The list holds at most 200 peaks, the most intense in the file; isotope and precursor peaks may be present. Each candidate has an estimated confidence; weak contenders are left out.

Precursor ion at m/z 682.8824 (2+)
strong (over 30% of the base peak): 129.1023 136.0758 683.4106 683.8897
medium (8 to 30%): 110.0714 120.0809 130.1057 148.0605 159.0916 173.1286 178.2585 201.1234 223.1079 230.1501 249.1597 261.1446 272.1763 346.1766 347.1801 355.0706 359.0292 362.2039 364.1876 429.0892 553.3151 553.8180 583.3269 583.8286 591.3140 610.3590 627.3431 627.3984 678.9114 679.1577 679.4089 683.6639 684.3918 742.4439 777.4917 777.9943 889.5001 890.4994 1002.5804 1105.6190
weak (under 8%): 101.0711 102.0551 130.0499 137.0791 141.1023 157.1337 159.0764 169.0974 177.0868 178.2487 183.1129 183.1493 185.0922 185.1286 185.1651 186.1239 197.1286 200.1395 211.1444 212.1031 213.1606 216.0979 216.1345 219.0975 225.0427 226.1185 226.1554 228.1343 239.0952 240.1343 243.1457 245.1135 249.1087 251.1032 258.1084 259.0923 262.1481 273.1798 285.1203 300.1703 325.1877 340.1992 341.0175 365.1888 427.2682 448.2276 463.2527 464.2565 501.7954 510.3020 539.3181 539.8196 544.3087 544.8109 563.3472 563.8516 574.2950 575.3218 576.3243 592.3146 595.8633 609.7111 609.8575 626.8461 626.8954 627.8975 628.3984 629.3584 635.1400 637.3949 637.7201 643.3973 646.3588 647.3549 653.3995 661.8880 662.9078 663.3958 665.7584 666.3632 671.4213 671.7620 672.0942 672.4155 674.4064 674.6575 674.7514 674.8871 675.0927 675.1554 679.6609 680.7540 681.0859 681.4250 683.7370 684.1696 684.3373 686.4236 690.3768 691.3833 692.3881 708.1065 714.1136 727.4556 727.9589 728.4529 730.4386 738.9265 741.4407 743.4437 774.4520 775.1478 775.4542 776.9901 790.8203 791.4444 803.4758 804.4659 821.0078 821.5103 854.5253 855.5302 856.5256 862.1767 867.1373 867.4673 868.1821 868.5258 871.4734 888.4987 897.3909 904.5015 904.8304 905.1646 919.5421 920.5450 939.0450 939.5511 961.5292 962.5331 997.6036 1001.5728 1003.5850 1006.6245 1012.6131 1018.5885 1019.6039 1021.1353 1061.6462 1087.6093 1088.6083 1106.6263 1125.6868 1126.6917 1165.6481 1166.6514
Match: LSYLNKAKWLE, probability 99%
Calculated monoisotopic mass: 1363.7500 Da; Precursor mass error: +0.2 ppm; Backbone bonds with an ion: 8 of 10; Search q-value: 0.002; Source protein: Band 4.1-like protein 4B (EPB41L4B, Q9H329); Residues: 260-270; Observed mass: 1363.750 Da; Order not fixed by the main ion series: L1-S2, K8-W9
Annotated peaks: 102.0551 (E immonium), 130.0499 (y1-H2O), 136.0758 (Y immonium), 137.0791 (Y immonium isotope), 148.0605 (y1), 159.0916 (W immonium), 173.1286 (a2), 183.1129 (b2-H2O), 201.1234 (b2), 261.1446 (y2), 262.1481 (y2 isotope), 346.1766 (b3-H2O), 364.1876 (b3), 365.1888 (b3 isotope), 575.3218 (y4), 591.3140 (b5), 592.3146 (b5 isotope), 646.3588 (y5), 774.4520 (y6), 871.4734 (y7-NH3), 888.4987 (y7), 1001.5728 (y8)

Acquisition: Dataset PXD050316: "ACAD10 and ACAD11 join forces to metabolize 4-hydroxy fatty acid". Sample source (organism): Homo sapiens. The sample: material: cell lysate affinity pull-down; extract: anti-HA pull-down. Digested with Glu-C. Peptides were fragmented with HCD and the spectra were recorded on Orbitrap Fusion Lumos.